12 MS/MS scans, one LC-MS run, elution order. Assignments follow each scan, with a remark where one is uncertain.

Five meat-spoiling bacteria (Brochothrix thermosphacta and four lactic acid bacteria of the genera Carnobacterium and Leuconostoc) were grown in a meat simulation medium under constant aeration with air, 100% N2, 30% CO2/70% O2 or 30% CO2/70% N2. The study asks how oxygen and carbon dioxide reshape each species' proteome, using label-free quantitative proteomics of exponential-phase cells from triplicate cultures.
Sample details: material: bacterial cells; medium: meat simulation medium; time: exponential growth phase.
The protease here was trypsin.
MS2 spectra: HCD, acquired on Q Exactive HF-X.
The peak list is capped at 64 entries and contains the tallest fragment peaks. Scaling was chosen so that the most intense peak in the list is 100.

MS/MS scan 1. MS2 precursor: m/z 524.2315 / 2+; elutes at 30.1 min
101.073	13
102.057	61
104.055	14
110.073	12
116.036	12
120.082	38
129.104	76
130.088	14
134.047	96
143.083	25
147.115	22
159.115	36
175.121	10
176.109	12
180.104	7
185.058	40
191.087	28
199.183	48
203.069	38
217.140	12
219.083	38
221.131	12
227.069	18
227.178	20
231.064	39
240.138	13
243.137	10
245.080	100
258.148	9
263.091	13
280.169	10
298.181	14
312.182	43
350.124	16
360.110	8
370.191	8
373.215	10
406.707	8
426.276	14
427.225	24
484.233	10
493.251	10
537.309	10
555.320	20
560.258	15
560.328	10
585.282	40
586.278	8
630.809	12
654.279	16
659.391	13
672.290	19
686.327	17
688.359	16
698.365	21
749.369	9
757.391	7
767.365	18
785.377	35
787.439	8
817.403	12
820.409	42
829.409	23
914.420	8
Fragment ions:
- 134.047: y1 +D
- 263.091: y2 +E
- 560.258: y5 +PSL
- 688.359: y6 +K
- 817.403: y7 +E
- 231.064: b2 +DD
- 360.110: b3 +E
- 672.290: b6 +KPS
- 785.377: b7 +L
- 914.420: b8 +E
- 116.036: y1-H2O
- 245.080: y2-H2O
- 654.279: b6-H2O
- 767.365: b7-H2O
- 203.069: a2
- 280.169: int(PSL-H2O)
- 298.181: int(PSL)
- 426.276: int(KPSL)
- 427.225: int(PSLE)
- 102.057: immonium E
Match: DDEKPSLED (confidence 0.99)

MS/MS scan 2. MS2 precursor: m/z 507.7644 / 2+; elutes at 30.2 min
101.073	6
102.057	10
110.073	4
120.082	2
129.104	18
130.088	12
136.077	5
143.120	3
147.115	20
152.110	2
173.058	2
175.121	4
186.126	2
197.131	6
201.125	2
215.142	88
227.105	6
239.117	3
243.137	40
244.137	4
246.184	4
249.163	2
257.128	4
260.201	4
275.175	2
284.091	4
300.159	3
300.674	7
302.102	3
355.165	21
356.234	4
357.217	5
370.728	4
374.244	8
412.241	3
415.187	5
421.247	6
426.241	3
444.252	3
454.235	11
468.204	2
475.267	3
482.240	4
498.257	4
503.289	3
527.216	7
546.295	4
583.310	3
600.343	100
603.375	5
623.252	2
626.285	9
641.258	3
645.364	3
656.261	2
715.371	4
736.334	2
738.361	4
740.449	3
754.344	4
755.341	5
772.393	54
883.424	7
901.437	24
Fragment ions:
- 147.115: y1 +K
- 246.184: y2 +V
- 374.244: y3 +Q
- 503.289: y4 +E
- 600.343: y5 +P
- 300.674: y5²⁺
- 715.371: y6 +D
- 772.393: y7 +G
- 901.437: y8 +E
- 243.137: b2 +LE
- 300.159: b3 +G
- 415.187: b4 +D
- 129.104: y1-H2O
- 130.088: y1-NH3
- 356.234: y3-H2O
- 357.217: y3-NH3
- 583.310: y5-NH3
- 883.424: y8-H2O
- 215.142: a2
- 173.058: int(GD)
- 227.105: int(PE)
- 284.091: int(EGD-H2O)
- 302.102: int(EGD)
- 355.165: int(PEQ)
- 454.235: int(PEQV)
- 101.073: immonium Q
- 102.057: immonium E
Match: LEGDPEQVK (confidence 0.99)

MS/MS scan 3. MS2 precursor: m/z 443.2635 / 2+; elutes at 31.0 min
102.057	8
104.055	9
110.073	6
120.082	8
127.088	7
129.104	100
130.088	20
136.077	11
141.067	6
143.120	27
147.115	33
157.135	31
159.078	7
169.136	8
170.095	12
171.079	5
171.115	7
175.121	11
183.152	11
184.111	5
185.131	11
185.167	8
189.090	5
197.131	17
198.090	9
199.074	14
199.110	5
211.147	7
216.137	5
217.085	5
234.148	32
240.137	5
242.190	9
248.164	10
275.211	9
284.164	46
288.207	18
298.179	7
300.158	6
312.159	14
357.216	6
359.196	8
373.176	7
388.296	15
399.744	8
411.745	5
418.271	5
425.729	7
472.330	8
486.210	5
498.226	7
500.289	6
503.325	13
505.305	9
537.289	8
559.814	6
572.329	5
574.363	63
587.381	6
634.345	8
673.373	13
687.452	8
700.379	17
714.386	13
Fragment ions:
- 147.115: y1 +K
- 275.211: y2 +K
- 388.296: y3 +L
- 503.325: y4 +D
- 574.363: y5 +A
- 687.452: y6 +I
- 199.074: b2 +D(-18.01)T
- 312.159: b3 +I
- 498.226: b5 +AD
- 129.104: y1-H2O
- 130.088: y1-NH3
- 171.079: a2
- 284.164: a3
- 300.158: int(IAD)
- 357.216: int(DLK)
Match: D(-18.01)TIADLKK (confidence 0.45); alternatively DT(-18.01)IADLKK (confidence 0.45)

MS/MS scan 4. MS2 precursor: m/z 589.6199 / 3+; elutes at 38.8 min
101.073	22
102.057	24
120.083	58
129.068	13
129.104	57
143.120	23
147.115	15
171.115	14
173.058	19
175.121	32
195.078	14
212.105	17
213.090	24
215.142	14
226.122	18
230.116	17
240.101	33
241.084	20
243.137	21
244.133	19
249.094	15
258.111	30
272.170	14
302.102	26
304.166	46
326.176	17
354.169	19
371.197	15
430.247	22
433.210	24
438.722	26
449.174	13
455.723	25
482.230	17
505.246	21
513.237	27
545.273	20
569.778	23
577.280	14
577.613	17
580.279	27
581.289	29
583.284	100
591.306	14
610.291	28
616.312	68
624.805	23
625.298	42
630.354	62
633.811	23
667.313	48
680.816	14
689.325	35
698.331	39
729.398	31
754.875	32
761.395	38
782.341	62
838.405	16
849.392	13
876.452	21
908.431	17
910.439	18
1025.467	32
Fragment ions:
- 175.121: y1 +R
- 304.166: y2 +E
- 433.210: y3 +E
- 580.279: y4 +F
- 667.313: y5 +S
- 782.341: y6 +D
- 910.439: y7 +K
- 455.723: y7²⁺
- 1025.467: y8 +D
- 513.237: y8²⁺
- 569.778: y9²⁺ +I
- 633.811: y10²⁺ +Q
- 698.331: y11²⁺ +E
- 754.875: y12²⁺ +I
- 258.111: b2 +QE
- 371.197: b3 +I
- 624.805: y10-H2O²⁺
- 625.298: y10-NH3²⁺
- 689.325: y11-H2O²⁺
- 240.101: b2-H2O
- 241.084: b2-NH3
- 354.169: b3-NH3
- 482.230: b4-H2O
- 610.291: b5-H2O
- 838.405: b7-H2O
- 101.073: a1
- 230.116: a2
- 583.284: p-H2O³⁺
- 215.142: int(EI-CO)
- 243.137: int(EI)
- 244.133: int(DK)
- 102.057: immonium E
- 120.083: immonium F
Match: QEIEQIDKDSFEER picked at isotope +1 (confidence 0.99)

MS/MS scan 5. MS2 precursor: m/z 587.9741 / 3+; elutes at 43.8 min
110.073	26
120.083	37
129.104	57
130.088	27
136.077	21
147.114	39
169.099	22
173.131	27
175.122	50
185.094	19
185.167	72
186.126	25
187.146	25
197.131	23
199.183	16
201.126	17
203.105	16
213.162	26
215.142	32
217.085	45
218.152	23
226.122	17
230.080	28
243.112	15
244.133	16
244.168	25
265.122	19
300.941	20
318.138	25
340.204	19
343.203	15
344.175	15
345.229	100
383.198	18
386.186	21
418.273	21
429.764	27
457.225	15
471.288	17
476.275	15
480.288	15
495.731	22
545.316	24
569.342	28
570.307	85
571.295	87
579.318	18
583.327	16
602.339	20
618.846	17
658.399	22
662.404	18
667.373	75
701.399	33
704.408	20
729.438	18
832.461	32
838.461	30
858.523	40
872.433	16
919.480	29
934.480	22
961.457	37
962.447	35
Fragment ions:
- 175.122: y1 +R
- 602.339: y5
- 701.399: y6 +V
- 838.461: y7 +H
- 476.275: y8²⁺ +I
- 583.327: y10²⁺ +VD
- 618.846: y11²⁺ +A
- 667.373: y12²⁺ +P
- 110.073: immonium H
Match: ADNQPAVDIHVLQGER (confidence 0.90)

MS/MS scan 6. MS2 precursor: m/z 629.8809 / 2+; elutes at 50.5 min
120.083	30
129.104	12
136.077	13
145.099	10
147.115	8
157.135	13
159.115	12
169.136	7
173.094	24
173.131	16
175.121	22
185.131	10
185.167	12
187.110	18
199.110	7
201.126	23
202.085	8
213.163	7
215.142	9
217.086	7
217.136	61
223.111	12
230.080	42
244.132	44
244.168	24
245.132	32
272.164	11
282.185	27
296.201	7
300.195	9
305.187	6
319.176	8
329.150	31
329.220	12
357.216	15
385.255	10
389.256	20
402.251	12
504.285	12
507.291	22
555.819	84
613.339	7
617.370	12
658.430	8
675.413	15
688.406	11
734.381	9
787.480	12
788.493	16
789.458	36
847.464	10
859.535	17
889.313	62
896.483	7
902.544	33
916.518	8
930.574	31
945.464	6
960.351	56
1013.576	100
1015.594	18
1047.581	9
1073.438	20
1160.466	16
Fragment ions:
- 175.121: y1 +R
- 389.256: y3 +TI
- 504.285: y4 +N(+0.98)
- 617.370: y5 +I
- 688.406: y6 +A
- 789.458: y7 +T
- 902.544: y8 +I
- 173.094: b2 +TA
- 244.132: b3 +A
- 357.216: b4 +I
- 145.099: a2
Match: TAAIITAIN(+0.98)TIR (confidence 0.99)

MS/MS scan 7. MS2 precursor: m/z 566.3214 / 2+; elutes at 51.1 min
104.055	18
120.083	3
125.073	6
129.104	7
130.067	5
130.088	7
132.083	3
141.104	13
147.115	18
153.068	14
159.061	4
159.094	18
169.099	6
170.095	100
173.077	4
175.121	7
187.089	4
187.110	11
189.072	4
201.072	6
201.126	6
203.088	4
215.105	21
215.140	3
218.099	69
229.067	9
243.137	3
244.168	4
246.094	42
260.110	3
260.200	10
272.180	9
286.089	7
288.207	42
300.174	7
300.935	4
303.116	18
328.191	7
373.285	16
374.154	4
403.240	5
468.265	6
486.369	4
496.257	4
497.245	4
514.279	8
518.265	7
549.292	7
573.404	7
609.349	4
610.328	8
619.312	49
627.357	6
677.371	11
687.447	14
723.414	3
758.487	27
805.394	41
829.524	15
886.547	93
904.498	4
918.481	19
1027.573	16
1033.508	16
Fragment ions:
- 147.115: y1 +K
- 260.200: y2 +I
- 373.285: y3 +L
- 486.369: y4 +I
- 573.404: y5 +S
- 687.447: y6 +N
- 758.487: y7 +A
- 829.524: y8 +A
- 886.547: y9 +G
- 246.094: b2 +NM
- 303.116: b3 +G
- 374.154: b4 +A
- 129.104: y1-H2O
- 130.088: y1-NH3
- 229.067: b2-NH3
- 286.089: b3-NH3
- 218.099: a2
- 189.072: int(MG)
- 201.126: int(SI)
- 260.110: int(MGA)
- 104.055: immonium M
Match: NMGAANSILIK (confidence 0.99)

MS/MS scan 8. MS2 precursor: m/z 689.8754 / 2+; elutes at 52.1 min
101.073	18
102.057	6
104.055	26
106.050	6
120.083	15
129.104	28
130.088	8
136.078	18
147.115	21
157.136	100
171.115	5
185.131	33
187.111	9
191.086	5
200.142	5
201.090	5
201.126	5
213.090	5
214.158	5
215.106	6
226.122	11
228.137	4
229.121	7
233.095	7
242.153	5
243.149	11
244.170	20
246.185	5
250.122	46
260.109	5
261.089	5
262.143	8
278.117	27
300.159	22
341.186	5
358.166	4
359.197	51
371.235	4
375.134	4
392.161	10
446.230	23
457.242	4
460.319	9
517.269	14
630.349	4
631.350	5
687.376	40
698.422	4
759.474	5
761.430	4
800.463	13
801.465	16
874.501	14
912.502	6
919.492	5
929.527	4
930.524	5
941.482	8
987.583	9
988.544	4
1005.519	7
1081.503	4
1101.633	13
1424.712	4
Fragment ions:
- 147.115: y1 +K
- 246.185: y2 +V
- 460.319: y4 +TL
- 759.474: y7 +EAV
- 874.501: y8 +N(+0.98)
- 987.583: y9 +L
- 1101.633: y10 +N
- 278.117: b2 +NY
- 392.161: b3 +N
- 129.104: y1-H2O
- 130.088: y1-NH3
- 371.235: y7-H2O²⁺
- 260.109: b2-H2O
- 261.089: b2-NH3
- 375.134: b3-NH3
- 250.122: a2
- 300.159: int(EAV)
- 358.166: int(LN(+0.98)E)
- 102.057: immonium E
- 136.078: immonium Y
Match: NYNLN(+0.98)EAVTLVK (confidence 0.99)

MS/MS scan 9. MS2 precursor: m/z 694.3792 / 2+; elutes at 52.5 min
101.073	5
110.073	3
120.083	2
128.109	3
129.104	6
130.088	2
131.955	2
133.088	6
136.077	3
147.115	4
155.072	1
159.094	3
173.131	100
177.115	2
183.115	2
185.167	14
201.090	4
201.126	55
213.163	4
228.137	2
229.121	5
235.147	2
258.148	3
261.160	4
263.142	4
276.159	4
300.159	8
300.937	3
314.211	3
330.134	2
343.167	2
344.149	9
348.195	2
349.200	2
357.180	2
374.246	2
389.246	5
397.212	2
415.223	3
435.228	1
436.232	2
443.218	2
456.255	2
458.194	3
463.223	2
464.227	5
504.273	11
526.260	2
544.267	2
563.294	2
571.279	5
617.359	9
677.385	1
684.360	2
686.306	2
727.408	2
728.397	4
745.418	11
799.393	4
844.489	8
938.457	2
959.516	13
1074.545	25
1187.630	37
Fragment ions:
- 147.115: y1 +K
- 276.159: y2 +E
- 389.246: y3 +I
- 504.273: y4 +D
- 617.359: y5 +I
- 745.418: y6 +Q
- 844.489: y7 +V
- 959.516: y8 +D
- 1074.545: y9 +D
- 1187.630: y10 +L
- 201.126: b2 +TV
- 314.211: b3 +L
- 544.267: b5 +DD
- 129.104: y1-H2O
- 130.088: y1-NH3
- 258.148: y2-H2O
- 727.408: y6-H2O
- 728.397: y6-NH3
- 183.115: b2-H2O
- 526.260: b5-H2O
- 173.131: a2
- 185.167: int(VL-CO)
- 213.163: int(VL)
- 228.137: int(VQ)
- 229.121: int(LD)
- 330.134: int(DDV)
- 343.167: int(DVQ)
- 344.149: int(LDD)
- 357.180: int(QID)
- 443.218: int(VLDD)
- 458.194: int(DDVQ)
- 101.073: immonium Q
Match: TVLDDVQIDIEK (confidence 0.99)

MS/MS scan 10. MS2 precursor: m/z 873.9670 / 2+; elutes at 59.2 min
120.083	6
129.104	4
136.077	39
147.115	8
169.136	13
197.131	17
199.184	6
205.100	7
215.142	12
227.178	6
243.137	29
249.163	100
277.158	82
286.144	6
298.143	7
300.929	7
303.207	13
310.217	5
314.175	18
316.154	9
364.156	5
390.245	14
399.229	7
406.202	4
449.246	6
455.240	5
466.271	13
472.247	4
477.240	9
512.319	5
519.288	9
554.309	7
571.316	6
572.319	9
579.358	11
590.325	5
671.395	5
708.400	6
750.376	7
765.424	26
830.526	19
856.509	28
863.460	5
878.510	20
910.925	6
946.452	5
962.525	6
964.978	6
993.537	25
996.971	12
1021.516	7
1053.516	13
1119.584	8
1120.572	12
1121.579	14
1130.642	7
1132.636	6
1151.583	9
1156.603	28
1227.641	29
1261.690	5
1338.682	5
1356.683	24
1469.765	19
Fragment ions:
- 147.115: y1 +K
- 303.207: y3 +GV
- 466.271: y4 +Y
- 579.358: y5 +L
- 708.400: y6 +E
- 765.424: y7 +G
- 878.510: y8 +L
- 993.537: y9 +D
- 1156.603: y10 +Y
- 1227.641: y11 +A
- 1356.683: y12 +E
- 1469.765: y13 +I
- 277.158: b2 +YI
- 390.245: b3 +I
- 519.288: b4 +E
- 590.325: b5 +A
- 129.104: y1-H2O
- 449.246: y4-NH3
- 1338.682: y12-H2O
- 572.319: b5-H2O
- 249.163: a2
- 199.184: int(II-CO)
- 215.142: int(IE-CO)
- 227.178: int(II)
- 243.137: int(IE)
- 286.144: int(DLG)
- 314.175: int(IEA)
- 364.156: int(EAY)
- 406.202: int(ELY)
- 477.240: int(IEAY)
- 136.077: immonium Y
Match: YIIEAYDLGELYGVK picked at isotope +1 (confidence 0.99)

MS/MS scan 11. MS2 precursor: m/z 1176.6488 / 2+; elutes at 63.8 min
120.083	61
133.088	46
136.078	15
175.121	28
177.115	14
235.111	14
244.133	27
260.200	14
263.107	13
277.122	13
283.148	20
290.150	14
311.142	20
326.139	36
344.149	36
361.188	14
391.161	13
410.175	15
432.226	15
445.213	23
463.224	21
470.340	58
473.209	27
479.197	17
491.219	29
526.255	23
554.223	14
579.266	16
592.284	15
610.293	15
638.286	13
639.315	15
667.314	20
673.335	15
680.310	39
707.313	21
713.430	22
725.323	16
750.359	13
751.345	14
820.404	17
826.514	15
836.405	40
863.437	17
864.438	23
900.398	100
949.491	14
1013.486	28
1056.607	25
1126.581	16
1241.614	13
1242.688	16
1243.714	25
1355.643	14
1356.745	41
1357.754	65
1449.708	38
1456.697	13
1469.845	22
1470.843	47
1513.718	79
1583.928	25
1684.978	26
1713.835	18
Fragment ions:
- 260.200: y2 +LK
- 470.340: y4 +PI
- 713.430: y6 +NE
- 826.514: y7 +I
- 1056.607: y9 +TE
- 311.142: b2 +YF
- 667.314: b5 +ENL
- 750.359: b6-H2O
- 751.345: b6-NH3
- 863.437: b7-H2O
- 283.148: a2
- 120.083: immonium F
- 136.078: immonium Y
- 864.438: b7-H2O M+1
Match: YFENLTLIDSVTEINEPILK picked at isotope +1 (confidence 0.50); alternatively YFENLTLINSVTEINEPILK picked at isotope +2 (confidence 0.20); alternatively YFENLTLIN(+0.98)SVTEINEPILK picked at isotope +1 (confidence 0.20)

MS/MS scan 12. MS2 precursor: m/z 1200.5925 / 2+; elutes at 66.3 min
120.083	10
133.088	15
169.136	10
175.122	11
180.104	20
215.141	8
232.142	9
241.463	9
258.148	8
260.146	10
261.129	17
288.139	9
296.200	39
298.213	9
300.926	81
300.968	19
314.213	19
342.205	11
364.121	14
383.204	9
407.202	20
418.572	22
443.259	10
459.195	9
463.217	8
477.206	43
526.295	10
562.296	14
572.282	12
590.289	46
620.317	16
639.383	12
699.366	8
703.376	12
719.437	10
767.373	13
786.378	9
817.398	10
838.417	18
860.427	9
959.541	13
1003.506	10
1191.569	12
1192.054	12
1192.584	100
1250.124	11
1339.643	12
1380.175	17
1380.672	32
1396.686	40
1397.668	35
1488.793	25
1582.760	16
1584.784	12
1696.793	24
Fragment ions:
- 407.202: y3 +MEK
- 620.317: y5 +NV
- 767.373: y6 +F
- 838.417: y7 +A
- 1192.584: y11
- 1339.643: y12 +F
- 1396.686: y13 +G
- 1582.760: y14 +W
- 1696.793: y15 +N
- 261.129: b2 +IM(+15.99)
- 477.206: b4 +TD
- 590.289: b5 +L
- 703.376: b6 +I
- 817.398: b7 +N
- 1003.506: b8 +W
- 258.148: y2-H2O
- 459.195: b4-H2O
- 526.295: b5-CH4SO
- 572.282: b5-H2O
- 562.296: a5
- 1191.569: p-NH3²⁺
- 342.205: int(DLI)
- 364.121: int(M(+15.99)TD)
- 120.083: immonium F
Match: IM(+15.99)TDLINWGFPAADAFNVMEK picked at isotope +1 (confidence 0.99)